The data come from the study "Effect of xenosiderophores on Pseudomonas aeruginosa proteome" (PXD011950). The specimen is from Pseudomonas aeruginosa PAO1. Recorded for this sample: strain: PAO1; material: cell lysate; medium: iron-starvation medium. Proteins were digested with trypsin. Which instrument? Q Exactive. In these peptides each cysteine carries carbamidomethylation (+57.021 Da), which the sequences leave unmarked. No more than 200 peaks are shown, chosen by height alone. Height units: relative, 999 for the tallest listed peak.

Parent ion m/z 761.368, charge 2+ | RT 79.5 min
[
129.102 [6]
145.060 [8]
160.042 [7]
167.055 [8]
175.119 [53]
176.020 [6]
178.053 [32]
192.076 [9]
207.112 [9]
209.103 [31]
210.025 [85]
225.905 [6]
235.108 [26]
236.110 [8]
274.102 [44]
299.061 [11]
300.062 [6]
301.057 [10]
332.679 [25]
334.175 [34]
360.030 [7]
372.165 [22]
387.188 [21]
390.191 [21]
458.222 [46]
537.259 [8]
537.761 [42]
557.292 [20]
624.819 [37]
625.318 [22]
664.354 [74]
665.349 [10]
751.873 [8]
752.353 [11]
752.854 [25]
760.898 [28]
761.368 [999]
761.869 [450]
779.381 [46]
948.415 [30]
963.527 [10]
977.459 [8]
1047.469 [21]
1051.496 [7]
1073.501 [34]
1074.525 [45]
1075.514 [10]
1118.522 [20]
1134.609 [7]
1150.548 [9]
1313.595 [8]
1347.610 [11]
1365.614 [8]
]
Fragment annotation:
145.060: b2
175.119: y1
274.102: b3
387.188: b4
458.222: b5
557.292: b6
624.819: y11++
625.318: y11++ 13C
664.354: y5
752.353: precursor-H2O++
752.854: precursor-NH3++
761.368: precursor++
761.869: precursor++ 13C
779.381: y6
948.415: y8-NH3
1047.469: y9-NH3
1118.522: y10-NH3
1347.610: b13
ID: SGELAVADDFGRER (99%)
Modifications: none
Molecular formula: C63H100N20O24
Monoisotopic mass: 1520.7219 Da
Bonds covered: 8 of 13
Protein's organism: Pseudomonas aeruginosa